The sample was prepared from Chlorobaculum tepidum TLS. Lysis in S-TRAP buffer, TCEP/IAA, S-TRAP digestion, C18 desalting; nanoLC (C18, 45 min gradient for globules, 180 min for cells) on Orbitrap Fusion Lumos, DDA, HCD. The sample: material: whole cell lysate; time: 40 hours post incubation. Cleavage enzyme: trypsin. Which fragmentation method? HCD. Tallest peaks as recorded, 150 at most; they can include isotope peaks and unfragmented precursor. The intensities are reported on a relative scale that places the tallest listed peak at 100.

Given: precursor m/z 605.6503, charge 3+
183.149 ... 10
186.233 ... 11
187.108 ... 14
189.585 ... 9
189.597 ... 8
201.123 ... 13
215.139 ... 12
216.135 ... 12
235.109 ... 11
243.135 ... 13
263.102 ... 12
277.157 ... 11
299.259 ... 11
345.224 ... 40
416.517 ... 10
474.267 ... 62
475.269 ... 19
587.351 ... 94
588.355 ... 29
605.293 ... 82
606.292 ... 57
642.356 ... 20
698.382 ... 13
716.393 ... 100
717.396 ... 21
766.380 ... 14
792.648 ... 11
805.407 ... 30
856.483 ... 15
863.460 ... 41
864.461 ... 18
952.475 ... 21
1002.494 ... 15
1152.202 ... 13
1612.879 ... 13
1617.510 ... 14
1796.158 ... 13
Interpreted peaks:
187.11 → b2
215.14 → EL-CO internal
216.14 → SK internal
235.11 → DF-CO internal
243.14 → EL internal
263.10 → DF internal
345.22 → y3
474.27 → y4
475.27 → y4 13C
587.35 → y5
588.36 → y5 13C
698.38 → y6-H2O
716.39 → y6
717.40 → y6 13C
805.41 → b7
863.46 → y7
864.46 → y7 13C
952.48 → b8
Best hit: VSKLDFDFFELEVAR - 99%
Monoisotopic mass: 1813.9251 Da
Precursor mass error: +2.2 ppm
Matched intensity: 62%
Cleavages seen: 7 of 14
Organism: Chlorobaculum tepidum
Residues whose order the peaks leave open: V1-S2, K3-D7, V13-R15